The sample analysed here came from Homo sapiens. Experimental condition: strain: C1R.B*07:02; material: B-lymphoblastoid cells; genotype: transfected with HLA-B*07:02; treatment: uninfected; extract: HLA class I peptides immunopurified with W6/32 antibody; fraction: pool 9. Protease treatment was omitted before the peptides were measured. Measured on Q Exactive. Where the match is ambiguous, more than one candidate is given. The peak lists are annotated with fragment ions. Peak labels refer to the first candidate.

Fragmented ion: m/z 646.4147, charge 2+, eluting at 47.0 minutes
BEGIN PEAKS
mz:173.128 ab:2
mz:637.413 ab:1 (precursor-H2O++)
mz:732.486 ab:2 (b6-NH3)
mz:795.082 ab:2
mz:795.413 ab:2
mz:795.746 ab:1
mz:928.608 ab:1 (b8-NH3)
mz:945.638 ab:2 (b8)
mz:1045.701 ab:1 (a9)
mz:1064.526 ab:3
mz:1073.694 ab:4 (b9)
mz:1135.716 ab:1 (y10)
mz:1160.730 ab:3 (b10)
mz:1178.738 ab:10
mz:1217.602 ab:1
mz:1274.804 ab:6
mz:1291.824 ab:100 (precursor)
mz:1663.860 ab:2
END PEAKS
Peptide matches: {"RPRLLLPVQSL": "90%"}
Backbone bonds with an ion: 4 of 10
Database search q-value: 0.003
Source protein: Sideroflexin-5 (SFXN5, Q8TD22)
Position in protein: 283-293
Order not fixed by the main ion series: P2-V8